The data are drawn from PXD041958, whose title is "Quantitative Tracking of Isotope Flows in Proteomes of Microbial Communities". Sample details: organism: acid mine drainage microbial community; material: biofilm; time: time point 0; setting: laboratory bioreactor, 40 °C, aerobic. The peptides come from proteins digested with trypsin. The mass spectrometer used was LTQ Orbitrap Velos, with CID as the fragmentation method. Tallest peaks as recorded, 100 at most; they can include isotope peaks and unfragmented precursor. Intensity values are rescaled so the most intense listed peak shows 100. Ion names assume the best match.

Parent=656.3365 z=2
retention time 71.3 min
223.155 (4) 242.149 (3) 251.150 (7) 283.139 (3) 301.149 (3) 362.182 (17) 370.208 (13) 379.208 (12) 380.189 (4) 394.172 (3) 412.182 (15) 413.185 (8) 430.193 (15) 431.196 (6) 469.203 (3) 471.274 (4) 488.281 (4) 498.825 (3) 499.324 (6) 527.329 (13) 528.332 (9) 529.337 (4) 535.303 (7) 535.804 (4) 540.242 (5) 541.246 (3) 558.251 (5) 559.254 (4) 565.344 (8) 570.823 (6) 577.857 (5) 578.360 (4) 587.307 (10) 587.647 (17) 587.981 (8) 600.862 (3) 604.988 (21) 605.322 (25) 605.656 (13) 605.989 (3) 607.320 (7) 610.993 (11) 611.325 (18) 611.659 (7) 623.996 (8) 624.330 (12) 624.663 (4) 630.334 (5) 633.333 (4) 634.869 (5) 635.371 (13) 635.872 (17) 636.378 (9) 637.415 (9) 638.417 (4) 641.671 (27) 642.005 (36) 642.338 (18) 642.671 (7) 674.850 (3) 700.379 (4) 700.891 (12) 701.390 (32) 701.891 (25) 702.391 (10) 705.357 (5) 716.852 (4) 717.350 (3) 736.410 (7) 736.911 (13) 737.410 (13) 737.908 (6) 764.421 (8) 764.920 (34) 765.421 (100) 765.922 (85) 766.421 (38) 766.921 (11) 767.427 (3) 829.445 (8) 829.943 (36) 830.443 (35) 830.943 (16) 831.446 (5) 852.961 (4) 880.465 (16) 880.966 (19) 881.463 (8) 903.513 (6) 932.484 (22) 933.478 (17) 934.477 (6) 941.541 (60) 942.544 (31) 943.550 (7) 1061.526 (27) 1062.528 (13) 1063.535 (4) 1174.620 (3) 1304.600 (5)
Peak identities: 379.208 y3, 607.320 y5, 932.484 y8, 1061.526 y9, 1174.620 y10, 251.150 b2, 380.189 b3, 705.357 b6, 362.182 b3-H2O, 223.155 a2, 1062.528 y9 isotope, 1063.535 y9 2nd isotope
ID: HIQ(+0.98)PIDLDFGR - 60%
Observed mass: 1310.658 Da